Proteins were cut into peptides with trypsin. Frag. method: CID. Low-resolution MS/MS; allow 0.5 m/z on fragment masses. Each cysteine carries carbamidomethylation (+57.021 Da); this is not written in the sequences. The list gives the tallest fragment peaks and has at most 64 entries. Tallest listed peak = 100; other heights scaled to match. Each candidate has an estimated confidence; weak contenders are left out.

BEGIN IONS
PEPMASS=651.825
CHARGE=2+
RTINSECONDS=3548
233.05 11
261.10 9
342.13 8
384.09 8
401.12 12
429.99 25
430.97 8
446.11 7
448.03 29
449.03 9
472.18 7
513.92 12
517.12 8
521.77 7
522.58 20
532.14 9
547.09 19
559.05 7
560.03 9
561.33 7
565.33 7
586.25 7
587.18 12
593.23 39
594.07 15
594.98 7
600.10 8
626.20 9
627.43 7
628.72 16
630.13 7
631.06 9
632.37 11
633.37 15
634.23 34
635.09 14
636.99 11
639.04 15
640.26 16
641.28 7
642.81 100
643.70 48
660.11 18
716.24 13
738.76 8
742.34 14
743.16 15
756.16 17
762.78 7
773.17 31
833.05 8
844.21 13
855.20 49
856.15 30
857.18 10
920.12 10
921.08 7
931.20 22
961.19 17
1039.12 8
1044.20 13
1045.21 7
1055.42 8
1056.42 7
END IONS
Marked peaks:
ion	m/z
precursor-18(2+)	642.81
b8	855.20
b8 13C	856.15
y4	448.03
y4-18	429.99
y5	547.09
y6	660.11
b7	756.16
y9	961.19
b5	513.92
y4 13C	449.03
b3	342.13
What it could be:
  ELVN(deam)GELVDNTV: uncertain
Observed mass: 1301.635 Da